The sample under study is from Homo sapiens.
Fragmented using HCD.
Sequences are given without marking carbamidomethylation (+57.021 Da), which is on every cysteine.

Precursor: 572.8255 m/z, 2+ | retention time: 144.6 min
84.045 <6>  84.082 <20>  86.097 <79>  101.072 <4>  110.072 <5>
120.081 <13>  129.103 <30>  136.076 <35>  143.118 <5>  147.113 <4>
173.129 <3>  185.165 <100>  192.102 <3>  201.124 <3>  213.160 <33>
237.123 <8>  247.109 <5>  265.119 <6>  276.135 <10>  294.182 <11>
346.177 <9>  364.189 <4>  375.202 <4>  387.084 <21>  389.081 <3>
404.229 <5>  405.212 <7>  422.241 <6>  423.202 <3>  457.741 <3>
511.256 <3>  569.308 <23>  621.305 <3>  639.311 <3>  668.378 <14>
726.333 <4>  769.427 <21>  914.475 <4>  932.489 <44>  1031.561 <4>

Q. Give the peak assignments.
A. {"a2+": 185.165, "L/I immonium": 86.097, "y7+": 932.489, "Y immonium": 136.076, "b2+": 213.160, "y1-H2O+": 129.103, "y4+": 569.308, "y6+": 769.427, "K-NH3 immonium": 84.082, "y5+": 668.378, "F immonium": 120.081, "y2+": 294.182, "internal FQ": 276.135, "internal VYT-H2O": 346.177, "internal YT-CO": 237.123, "y3-NH3+": 405.212, "Q-NH3 immonium": 84.045, "internal YT": 265.119, "y3+": 422.241, "internal YT-H2O": 247.109, "y3-H2O+": 404.229, "y1+": 147.113, "internal VYT": 364.189, "y8+": 1031.561, "internal VFQ": 375.202, "y7-H2O+": 914.475, "Q immonium": 101.072, "internal TV": 201.124, "internal TV-CO": 173.129, "y7-H2O++": 457.741, "internal YTVF": 511.256, "internal FQF": 423.202}

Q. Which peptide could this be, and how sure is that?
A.
- LVYTVFQFK, 0.99

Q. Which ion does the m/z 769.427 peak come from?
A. Identity of m/z 769.427: y6+ - the last 6 residues (TVFQFK), charge 1+.

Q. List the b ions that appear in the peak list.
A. b2.

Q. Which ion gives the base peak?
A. m/z: 185.165 | Ion: a2+ | Description: the first 2 residues (LV), charge 1+, minus CO